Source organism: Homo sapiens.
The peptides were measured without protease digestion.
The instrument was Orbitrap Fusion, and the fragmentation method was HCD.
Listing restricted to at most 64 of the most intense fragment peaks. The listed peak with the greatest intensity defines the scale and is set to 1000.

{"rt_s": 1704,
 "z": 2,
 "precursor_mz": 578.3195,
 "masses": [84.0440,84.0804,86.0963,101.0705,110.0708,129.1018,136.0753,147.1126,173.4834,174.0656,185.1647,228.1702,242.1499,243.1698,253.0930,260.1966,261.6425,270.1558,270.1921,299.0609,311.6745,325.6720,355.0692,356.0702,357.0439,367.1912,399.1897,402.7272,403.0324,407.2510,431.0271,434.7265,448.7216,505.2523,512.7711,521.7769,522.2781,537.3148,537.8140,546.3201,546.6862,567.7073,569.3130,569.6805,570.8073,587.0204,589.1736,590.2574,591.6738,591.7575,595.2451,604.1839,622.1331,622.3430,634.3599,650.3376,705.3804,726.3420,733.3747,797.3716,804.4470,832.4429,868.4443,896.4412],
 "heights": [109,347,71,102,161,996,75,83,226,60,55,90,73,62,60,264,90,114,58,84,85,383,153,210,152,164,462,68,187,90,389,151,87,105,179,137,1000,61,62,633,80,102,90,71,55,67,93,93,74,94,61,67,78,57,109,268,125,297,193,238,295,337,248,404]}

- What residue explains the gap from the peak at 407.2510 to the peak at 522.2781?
  For a gap of 115.0271, the match is aspartate (D), with residue mass 115.0269.

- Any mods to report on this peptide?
  Yes, this peptide carries oxidation on M6.

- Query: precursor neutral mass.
  The value is 1154.624 Da, the product of (m/z − 1.00728) and 2.

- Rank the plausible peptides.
    RLHDQM[Oxidation]VKI (99%)

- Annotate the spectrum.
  [(260.1966, "y2"), (634.3599, "y5"), (270.1921, "b2"), (407.2510, "b3"), (522.2781, "b4"), (261.6425, "b4(2+)"), (650.3376, "b5"), (325.6720, "b5(2+)"), (797.3716, "b6"), (399.1897, "b6(2+)"), (896.4412, "b7"), (448.7216, "b7(2+)"), (512.7711, "b8(2+)"), (243.1698, "y2-NH3"), (505.2523, "b4-NH3"), (733.3747, "b6-CH4SO"), (832.4429, "b7-CH4SO"), (622.3430, "a5"), (868.4443, "a7"), (546.3201, "precursor-CH4SO(2+)"), (569.3130, "precursor-H2O(2+)"), (84.0440, "imm Q-NH3"), (84.0804, "imm K-NH3"), (86.0963, "imm L/I"), (101.0705, "imm Q"), (110.0708, "imm H")]

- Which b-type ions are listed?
  b2, b3, b4, b5, b6, b7 and b8.

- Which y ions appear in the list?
  y2 and y5.

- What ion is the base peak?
  The ion b4 gives the peak at m/z 522.2781; it corresponds to the first 4 residues (RLHD), charge 1+.